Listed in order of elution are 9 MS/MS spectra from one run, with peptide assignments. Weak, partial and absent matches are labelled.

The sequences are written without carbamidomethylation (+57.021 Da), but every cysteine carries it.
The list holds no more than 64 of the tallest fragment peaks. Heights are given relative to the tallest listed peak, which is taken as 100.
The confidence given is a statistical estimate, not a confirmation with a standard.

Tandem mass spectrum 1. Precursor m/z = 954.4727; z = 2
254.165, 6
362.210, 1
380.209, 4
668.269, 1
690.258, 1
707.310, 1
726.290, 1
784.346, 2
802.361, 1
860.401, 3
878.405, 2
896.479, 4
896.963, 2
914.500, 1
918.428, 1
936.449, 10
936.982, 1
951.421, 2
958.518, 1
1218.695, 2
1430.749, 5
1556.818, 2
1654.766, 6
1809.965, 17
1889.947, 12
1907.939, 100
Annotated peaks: 958.52 (y8+), 1218.70 (y10+ +FL), 1430.75 (y12+ +PD), 1654.77 (y14+ +GS[+79.9663]), 254.17 (b2+ +RP), 690.26 (b6+), 1556.82 (y14-H3PO4+), 380.21 (b4-H3PO4+)
Candidate: RPGS[+79.9663]PDFLQQLTEIAR (confidence 0.90)

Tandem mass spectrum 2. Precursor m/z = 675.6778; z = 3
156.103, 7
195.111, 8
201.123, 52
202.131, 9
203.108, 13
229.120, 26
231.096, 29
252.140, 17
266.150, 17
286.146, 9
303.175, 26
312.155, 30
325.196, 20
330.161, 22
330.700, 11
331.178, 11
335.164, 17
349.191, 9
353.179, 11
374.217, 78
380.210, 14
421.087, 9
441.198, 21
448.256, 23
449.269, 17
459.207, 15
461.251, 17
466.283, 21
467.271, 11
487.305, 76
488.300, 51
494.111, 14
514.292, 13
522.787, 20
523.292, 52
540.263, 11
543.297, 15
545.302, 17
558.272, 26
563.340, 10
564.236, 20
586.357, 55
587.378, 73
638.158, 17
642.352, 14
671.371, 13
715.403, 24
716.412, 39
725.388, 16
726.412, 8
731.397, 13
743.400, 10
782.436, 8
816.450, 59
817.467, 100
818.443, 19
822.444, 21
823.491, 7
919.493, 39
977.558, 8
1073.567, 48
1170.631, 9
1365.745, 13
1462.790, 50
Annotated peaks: 195.11 (y3++ +QNK), 266.15 (y5++ +AA), 725.39 (y7+ +PP), 822.44 (y8+ +P), 919.49 (y9+ +P), 1073.57 (y11+ +PG), 1170.63 (y12+ +P), 731.40 (y15++ +PPP), 564.24 (b5+), 353.18 (b4-H3PO4+)
Candidate: SS[+79.9663]PVLPPPPPGPPPPAAQNK (confidence 0.50); alternatively S[+79.9663]SPVLPPPPPGPPPPAAQNK (confidence 0.40)
The fragments leave the site open.

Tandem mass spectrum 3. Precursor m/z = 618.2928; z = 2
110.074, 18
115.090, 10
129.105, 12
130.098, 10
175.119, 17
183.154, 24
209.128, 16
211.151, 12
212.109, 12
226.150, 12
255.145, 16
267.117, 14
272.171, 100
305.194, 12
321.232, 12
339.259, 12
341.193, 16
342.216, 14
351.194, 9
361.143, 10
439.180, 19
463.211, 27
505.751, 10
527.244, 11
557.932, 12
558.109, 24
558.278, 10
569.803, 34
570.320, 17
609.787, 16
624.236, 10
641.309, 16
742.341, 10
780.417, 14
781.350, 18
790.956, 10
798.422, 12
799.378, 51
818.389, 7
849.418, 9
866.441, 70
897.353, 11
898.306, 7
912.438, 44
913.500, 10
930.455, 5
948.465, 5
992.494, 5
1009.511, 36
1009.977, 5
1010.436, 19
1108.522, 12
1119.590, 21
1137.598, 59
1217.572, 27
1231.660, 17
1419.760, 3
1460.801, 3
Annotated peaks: 175.12 (y1+ +R), 272.17 (y2+ +P), 897.35 (y8+), 1010.44 (y9+ +L), 255.15 (y2-NH3+), 341.19 (y3-H3PO4+), 641.31 (y6-H3PO4+), 361.14 (y6-H2O++), 742.34 (y7-H3PO4+), 799.38 (y8-H3PO4+), 912.44 (y9-H3PO4+), 1009.51 (y10-H3PO4+), 209.13 (b2-NH3+), 321.23 (b3-H2O+), 866.44 (b9-H3PO4+), 609.79 (precursor-NH3++)
Candidate: KPLGTNADS[+79.9663]PR (confidence 0.99)

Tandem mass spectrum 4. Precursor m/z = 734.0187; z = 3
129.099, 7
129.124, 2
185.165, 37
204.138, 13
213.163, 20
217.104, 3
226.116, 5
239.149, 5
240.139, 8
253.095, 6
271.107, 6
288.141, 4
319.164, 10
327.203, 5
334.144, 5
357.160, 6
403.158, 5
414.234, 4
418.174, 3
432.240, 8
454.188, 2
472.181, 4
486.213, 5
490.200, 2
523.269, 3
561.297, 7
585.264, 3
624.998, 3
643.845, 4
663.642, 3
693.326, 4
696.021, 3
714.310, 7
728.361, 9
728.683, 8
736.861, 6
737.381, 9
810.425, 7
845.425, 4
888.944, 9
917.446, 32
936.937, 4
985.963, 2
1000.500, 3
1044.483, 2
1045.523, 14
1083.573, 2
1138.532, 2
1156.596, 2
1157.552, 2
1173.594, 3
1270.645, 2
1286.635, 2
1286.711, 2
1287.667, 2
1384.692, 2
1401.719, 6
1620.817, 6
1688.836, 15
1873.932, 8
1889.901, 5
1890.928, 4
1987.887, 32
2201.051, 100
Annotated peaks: 204.14 (y2+ +GK), 319.16 (y3+ +D), 432.24 (y4+ +L), 561.30 (y5+ +E), 917.45 (y8+ +PQM), 1045.52 (y9+ +K), 523.27 (y9++), 1173.59 (y10+ +Q), 643.85 (y11++ +L), 1401.72 (y12+ +D), 736.86 (y13++ +A), 810.43 (y14++ +F), 1987.89 (y17+ +NSS[+79.9663]), 213.16 (b2+ +LV), 327.20 (b3+ +N), 414.23 (b4+ +S), 1384.69 (y12-NH3+), 728.36 (y13-NH3++), 1688.84 (y15-H3PO4+), 1889.90 (y17-H3PO4+), 185.17 (a2+), 357.16 (int(PQM)), 714.31 (int(PQMELD))
Candidate: LVNSS[+79.9663]FADLQKPQMELDGK (confidence 0.75); alternatively LVNS[+79.9663]SFADLQKPQMELDGK (confidence 0.20)
The fragments leave the site open.

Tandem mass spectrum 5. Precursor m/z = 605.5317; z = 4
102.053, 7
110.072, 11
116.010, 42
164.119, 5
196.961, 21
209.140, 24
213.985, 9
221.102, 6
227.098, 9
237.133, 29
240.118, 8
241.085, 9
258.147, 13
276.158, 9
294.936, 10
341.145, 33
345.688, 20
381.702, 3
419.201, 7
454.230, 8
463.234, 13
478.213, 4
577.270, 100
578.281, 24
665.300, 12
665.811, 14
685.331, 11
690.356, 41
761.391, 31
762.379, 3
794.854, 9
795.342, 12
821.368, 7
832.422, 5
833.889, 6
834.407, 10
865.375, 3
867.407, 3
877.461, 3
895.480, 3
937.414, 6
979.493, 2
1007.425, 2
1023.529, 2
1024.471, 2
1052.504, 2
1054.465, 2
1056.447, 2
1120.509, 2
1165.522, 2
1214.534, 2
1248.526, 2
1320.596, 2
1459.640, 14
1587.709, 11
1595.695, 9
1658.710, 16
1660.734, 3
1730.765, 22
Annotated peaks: 276.16 (y2+ +EK), 665.30 (y11++), 1587.71 (y13+ +EE), 1658.71 (y14+ +A), 865.38 (y15++ +A), 237.13 (b2+ +HV), 463.23 (b4+ +PE), 577.27 (b5+ +N), 690.36 (b6+ +I), 345.69 (b6++), 761.39 (b7+ +A), 832.42 (b8+ +A), 258.15 (y2-H2O+), 209.14 (a2+), 341.15 (int(PEN)), 454.23 (int(PENI)), 110.07 (Imm-H)
Candidate: HVPENIAAEEGGQQQM[+15.9949]HRDEK (confidence 0.90)

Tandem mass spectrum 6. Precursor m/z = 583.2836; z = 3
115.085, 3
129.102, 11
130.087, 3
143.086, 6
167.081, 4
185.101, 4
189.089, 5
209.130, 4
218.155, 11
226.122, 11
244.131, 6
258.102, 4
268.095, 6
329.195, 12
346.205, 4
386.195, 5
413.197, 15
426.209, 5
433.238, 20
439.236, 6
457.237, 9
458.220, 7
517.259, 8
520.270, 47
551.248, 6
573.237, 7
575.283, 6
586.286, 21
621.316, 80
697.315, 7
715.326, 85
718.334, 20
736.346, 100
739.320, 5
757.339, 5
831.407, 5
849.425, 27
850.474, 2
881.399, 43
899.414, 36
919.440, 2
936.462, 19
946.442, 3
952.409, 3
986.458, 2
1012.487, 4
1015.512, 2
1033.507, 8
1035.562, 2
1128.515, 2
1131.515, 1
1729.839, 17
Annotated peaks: 346.21 (y3+ +QAK), 433.24 (y4+ +S), 520.27 (y5+ +S), 621.32 (y6+ +T), 736.35 (y7+ +D), 849.43 (y8+ +L), 936.46 (y9+ +S), 1033.51 (y10+ +P), 517.26 (y10++), 258.10 (b3+ +AAD), 386.20 (b4+ +K), 457.24 (b5+ +A), 586.29 (b6+ +E), 715.33 (b7+ +E), 899.41 (b9+ +PS), 1012.49 (b10+ +L), 129.10 (y1-H2O+), 130.09 (y1-NH3+), 718.33 (y7-H2O+), 831.41 (y8-H2O+), 919.44 (y9-NH3+), 1015.51 (y10-H2O+), 697.32 (b7-H2O+), 881.40 (b9-H2O+), 757.34 (b15-NH3++), 115.09 (a2+), 413.20 (int(PSLD)), 458.22 (int(KAEE))
Candidate: AADKAEEPSLDTSSQAK (confidence 0.99)

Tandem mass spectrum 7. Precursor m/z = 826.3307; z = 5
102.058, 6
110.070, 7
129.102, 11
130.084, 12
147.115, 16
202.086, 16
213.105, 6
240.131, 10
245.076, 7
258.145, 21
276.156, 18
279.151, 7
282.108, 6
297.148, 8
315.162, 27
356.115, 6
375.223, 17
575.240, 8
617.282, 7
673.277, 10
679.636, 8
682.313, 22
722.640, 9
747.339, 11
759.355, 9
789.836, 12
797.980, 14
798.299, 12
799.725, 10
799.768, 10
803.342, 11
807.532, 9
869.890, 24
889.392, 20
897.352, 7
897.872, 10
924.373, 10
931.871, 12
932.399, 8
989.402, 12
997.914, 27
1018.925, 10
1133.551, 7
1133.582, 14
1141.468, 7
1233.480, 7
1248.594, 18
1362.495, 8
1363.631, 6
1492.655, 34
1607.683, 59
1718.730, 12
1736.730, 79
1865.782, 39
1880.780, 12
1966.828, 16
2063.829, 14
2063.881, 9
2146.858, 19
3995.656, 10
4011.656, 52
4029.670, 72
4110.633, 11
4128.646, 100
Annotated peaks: 147.12 (y1+ +K), 276.16 (y2+ +E), 375.22 (y3+ +V), 1133.55 (y10+), 1248.59 (y11+ +D), 1363.63 (y12+ +D), 682.31 (y12++), 1492.66 (y13+ +E), 1607.68 (y14+ +D), 1865.78 (y16+ +EE), 1966.83 (y17+ +T), 202.09 (b2+ +NS), 315.16 (b3+ +I), 889.39 (b9+), 1141.47 (b11+ +HD), 789.84 (b15++), 1736.73 (b17+ +TG), 1880.78 (b19+ +GS), 997.91 (b20++ +N), 797.98 (b23+++ +S[+79.9663]TE), 129.10 (y1-H2O+), 130.08 (y1-NH3+), 258.15 (y2-H2O+), 279.15 (y5-H2O++), 924.37 (y16-H2O++), 1718.73 (b17-H2O+), 931.87 (b19-H2O++), 989.40 (b20-NH3++), 2063.83 (b21-H3PO4+), 245.08 (int(ED)), 110.07 (Imm-H)
Candidate: NSIAGHGHDHDHGQDTGGSNS[+79.9663]TEEDEDDAAMREAEVEK (confidence 0.75); alternatively NSIAGHGHDHDHGQDTGGS[+79.9663]NSTEEDEDDAAMREAEVEK (confidence 0.15); alternatively NSIAGHGHDHDHGQDTGGSNST[+79.9663]EEDEDDAAMREAEVEK (confidence 0.05)
The fragments leave the site open.

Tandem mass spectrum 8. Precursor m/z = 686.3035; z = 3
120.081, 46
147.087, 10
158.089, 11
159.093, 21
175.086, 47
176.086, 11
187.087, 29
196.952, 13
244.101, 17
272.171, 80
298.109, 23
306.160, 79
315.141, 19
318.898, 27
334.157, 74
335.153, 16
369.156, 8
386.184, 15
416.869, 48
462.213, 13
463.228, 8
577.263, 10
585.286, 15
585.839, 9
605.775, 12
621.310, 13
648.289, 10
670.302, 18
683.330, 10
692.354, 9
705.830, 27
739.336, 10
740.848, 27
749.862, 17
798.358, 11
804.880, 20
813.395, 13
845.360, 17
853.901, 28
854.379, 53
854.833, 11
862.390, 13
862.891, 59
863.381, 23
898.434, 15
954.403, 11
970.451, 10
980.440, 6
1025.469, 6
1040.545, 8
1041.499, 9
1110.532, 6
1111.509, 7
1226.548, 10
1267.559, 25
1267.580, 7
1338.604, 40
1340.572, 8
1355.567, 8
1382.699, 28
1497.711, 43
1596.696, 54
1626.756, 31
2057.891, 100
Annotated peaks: 272.17 (y2+ +PR), 739.34 (y6+), 954.40 (y8+ +SQ), 1025.47 (y9+ +A), 605.78 (y11++ +AN), 1267.56 (y12+ +G), 1338.60 (y13+ +A), 740.85 (y15++ +AA), 798.36 (y16++ +D), 862.39 (y17++ +Q), 334.16 (b2+ +FW), 462.21 (b3+ +Q), 648.29 (b5+ +DA), 577.26 (y4-H2O+), 1041.50 (y10-H3PO4+), 585.29 (y12-H3PO4++), 1382.70 (y15-H3PO4+), 1497.71 (y16-H3PO4+), 813.40 (y17-H3PO4++), 306.16 (a2+), 120.08 (Imm-F), 159.09 (Imm-W)
Candidate: FWQDAAAGANASQSGRS[+79.9663]PR (confidence 0.95)

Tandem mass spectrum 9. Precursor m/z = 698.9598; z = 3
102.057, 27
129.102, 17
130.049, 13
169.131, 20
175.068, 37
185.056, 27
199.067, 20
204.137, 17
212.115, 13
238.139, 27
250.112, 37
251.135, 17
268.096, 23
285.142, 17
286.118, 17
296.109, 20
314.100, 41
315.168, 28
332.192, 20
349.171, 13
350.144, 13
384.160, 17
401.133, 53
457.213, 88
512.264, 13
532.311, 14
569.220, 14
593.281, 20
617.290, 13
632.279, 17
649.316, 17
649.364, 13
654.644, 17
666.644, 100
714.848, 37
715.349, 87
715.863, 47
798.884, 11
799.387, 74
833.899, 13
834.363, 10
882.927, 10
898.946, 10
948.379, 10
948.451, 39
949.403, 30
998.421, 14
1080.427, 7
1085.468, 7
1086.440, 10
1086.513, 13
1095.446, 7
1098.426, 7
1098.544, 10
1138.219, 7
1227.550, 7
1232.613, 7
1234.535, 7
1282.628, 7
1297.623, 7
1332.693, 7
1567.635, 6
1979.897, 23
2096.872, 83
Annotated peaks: 204.14 (y2+ +GK), 332.19 (y3+ +Q), 532.31 (y5+ +TV), 1085.47 (y10+), 714.85 (y13++ +PVF), 798.88 (y15++ +PA), 129.10 (y1-H2O+), 315.17 (y3-NH3+), 833.90 (y16-NH3++), 185.06 (b2-H3PO4+), 314.10 (b3-H3PO4+), 401.13 (b4-H3PO4+), 569.22 (b6-H3PO4+)
Candidate: DS[+79.9663]ESPAPVFHGEDDTVQGK (confidence 0.50); alternatively DSES[+79.9663]PAPVFHGEDDTVQGK (confidence 0.35)
The fragments leave the site open.

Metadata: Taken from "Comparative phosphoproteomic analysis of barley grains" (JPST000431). The sample: organism: Hordeum vulgare; material: seed embryo; extract: phosphopeptide enrichment (HAMMOC). The enzyme used for digestion was trypsin. The mass spectrometer was TripleTOF 5600.